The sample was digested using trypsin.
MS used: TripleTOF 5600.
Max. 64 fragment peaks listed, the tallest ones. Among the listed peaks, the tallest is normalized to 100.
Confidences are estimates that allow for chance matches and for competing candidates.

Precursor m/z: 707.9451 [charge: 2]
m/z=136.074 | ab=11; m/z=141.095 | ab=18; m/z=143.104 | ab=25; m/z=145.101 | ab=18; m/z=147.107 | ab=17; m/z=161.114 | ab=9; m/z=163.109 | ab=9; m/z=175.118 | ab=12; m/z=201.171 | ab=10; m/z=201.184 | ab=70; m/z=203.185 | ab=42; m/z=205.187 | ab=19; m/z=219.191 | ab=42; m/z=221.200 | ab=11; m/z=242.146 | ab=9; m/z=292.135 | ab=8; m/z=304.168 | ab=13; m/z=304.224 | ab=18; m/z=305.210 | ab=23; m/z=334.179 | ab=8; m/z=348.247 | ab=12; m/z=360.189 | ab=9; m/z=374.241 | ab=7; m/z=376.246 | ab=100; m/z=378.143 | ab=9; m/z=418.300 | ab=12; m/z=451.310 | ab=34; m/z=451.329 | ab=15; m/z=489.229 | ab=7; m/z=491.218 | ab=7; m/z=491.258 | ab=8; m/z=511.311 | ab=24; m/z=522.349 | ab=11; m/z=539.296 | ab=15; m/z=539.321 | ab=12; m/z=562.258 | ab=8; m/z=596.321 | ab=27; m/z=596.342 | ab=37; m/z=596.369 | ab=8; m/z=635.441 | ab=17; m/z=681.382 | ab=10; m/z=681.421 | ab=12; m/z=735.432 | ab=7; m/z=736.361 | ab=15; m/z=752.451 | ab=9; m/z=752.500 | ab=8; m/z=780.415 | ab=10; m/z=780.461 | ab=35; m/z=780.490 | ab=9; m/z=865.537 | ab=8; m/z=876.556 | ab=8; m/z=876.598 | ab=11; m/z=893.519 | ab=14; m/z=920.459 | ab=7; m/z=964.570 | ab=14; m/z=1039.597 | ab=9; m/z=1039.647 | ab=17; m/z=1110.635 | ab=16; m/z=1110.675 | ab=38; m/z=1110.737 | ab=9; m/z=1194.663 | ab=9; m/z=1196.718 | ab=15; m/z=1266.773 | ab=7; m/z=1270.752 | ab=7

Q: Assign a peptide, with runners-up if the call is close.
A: [+304.2054]-AYGLALAK[+304.2054]
Confidence: fairly high, 95%

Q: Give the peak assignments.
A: y1 = 451.31, y2 = 522.35, y3 = 635.44, y6 = 876.60, y7 = 1039.65, b1 = 376.25, b2 = 539.32, b3 = 596.34, b5 = 780.46, b7 = 964.57, a2 = 511.31, internal YGL = 334.18, imm Y = 136.07

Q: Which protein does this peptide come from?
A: Transketolase (Tkt, P50137), residues 320 to 327.

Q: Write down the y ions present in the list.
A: y1, y2, y3, y6 and y7.

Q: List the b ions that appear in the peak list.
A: b1, b2, b3, b5 and b7.